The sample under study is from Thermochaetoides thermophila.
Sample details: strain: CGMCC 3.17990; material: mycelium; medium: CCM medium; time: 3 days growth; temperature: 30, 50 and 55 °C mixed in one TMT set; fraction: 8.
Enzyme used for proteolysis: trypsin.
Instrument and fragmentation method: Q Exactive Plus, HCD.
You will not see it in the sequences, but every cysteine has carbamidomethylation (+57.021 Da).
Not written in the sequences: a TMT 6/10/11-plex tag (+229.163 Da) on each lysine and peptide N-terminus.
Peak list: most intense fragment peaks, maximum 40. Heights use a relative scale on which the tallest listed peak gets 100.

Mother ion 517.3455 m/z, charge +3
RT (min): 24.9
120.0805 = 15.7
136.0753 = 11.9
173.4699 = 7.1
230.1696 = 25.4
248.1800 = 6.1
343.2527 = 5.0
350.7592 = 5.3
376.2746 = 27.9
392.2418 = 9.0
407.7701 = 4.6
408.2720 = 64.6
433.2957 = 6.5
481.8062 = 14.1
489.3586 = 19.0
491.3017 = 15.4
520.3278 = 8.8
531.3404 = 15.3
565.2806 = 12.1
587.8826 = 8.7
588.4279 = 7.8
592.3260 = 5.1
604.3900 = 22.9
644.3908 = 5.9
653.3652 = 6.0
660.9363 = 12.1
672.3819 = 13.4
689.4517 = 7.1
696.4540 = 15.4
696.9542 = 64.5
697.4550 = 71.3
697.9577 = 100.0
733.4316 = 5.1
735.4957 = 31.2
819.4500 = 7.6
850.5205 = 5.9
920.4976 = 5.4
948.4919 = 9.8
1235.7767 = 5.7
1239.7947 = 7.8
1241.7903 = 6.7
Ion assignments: {"376.2746": "y1 +K", "489.3586": "y2 +L", "588.4279": "y3 +V", "735.4957": "y4 +F", "850.5205": "y5 +D", "604.3900": "y6²⁺ +K", "343.2527": "b1 +I", "350.7592": "b2²⁺ +K", "408.2720": "b3²⁺ +D", "481.8062": "b4²⁺ +F", "531.3404": "b5²⁺ +V", "587.8826": "b6²⁺ +L", "120.0805": "F immonium", "230.1696": "intact tag"}
Call: IKDFVLK, probability 99%
Formula: C66[13C]12H131N12[15N]3O16
Theoretical neutral mass: 1549.0212 Da
Precursor error: -4.2 ppm
From protein: PUM-HD domain-containing protein (CTHT_0010150, G0S0I6)
Measured neutral mass: 1549.015 Da
Order taken from the database: none